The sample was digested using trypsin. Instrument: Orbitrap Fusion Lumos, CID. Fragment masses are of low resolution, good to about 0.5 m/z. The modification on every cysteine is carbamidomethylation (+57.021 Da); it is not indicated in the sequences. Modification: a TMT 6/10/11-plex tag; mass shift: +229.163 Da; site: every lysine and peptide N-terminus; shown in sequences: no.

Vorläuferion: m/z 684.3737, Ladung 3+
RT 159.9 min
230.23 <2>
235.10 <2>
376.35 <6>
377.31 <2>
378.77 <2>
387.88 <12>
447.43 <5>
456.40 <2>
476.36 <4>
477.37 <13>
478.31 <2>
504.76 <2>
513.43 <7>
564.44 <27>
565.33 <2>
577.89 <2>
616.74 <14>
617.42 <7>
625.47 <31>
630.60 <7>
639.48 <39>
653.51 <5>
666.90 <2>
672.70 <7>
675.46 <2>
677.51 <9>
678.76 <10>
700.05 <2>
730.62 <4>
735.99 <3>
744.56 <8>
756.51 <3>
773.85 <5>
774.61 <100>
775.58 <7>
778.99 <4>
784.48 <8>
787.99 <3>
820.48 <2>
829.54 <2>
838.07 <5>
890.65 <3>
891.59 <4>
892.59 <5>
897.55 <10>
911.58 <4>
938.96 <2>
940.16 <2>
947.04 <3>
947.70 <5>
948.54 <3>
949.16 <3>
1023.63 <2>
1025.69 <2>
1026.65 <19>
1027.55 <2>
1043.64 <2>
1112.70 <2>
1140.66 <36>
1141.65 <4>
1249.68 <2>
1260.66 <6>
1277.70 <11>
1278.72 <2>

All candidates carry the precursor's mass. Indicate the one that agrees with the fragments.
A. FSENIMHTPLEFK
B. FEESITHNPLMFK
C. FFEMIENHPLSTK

Answer: C, FFEMIENHPLSTK. Counting the matched b and y ions gives 7 for A, 4 for B and 23 for C.

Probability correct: 99%
Identified fragments:
ion	m/z
y1	376.35
y2	477.37
y3	564.44
y4	677.51
y5	774.61
y5++	387.88
y6	911.58
y6++	456.40
y7	1025.69
y7++	513.43
y10++	700.05
y12++	838.07
b3	653.51
b4	784.48
b5	897.55
b6	1026.65
b7	1140.66
b8	1277.70
b8++	639.48
b10++	744.56
b11++	787.99
y6-H2O++	447.43
b8-NH3	1260.66
b11-H2O++	778.99
a3	625.47
y2 13C	478.31
y3 13C	565.33
y5 13C	775.58
b6 13C	1027.55
b7 13C	1141.65
b8 13C	1278.72